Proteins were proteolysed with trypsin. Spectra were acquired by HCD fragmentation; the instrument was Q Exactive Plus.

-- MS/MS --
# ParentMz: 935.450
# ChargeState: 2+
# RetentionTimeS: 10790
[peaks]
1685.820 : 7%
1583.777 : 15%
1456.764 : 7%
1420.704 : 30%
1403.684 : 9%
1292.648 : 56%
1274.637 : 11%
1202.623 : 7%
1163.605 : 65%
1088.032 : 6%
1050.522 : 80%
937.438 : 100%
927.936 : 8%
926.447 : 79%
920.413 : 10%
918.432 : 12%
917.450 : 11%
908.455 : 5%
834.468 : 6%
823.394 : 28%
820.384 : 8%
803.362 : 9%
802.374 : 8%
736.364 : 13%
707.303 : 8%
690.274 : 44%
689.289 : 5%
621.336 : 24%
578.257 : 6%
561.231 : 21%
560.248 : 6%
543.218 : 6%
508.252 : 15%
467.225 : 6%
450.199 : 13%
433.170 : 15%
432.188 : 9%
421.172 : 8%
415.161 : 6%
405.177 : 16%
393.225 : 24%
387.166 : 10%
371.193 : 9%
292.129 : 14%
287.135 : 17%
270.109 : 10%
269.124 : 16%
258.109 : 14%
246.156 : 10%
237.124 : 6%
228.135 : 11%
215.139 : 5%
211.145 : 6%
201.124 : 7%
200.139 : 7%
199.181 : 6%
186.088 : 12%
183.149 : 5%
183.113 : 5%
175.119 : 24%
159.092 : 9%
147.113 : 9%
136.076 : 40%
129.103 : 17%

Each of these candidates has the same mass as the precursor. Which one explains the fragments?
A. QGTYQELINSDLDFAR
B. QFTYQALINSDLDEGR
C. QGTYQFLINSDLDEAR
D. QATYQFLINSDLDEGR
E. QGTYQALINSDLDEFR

A, namely QGTYQELINSDLDFAR. The b and y ion matches total 19 for A, 2 for B, 9 for C, 1 for D and 8 for E.

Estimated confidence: high, 99%
Labelled peaks:
175.119 → y1
246.156 → y2
393.225 → y3
508.252 → y4
621.336 → y5
736.364 → y6
823.394 → y7
937.438 → y8
1050.522 → y9
1163.605 → y10
1292.648 → y11
1420.704 → y12
1583.777 → y13
186.088 → b2
287.135 → b3
450.199 → b4
578.257 → b5
707.303 → b6
820.384 → b7
920.413 → y8-NH3
1274.637 → y11-H2O
1403.684 → y12-NH3
269.124 → b3-H2O
270.109 → b3-NH3
432.188 → b4-H2O
433.170 → b4-NH3
560.248 → b5-H2O
561.231 → b5-NH3
689.289 → b6-H2O
690.274 → b6-NH3
802.374 → b7-H2O
803.362 → b7-NH3
926.447 → prec-H2O 2+
200.139 → int IN-CO
228.135 → int IN
258.109 → int QE
292.129 → int YQ
371.193 → int QEL
421.172 → int YQE
136.076 → immonium Y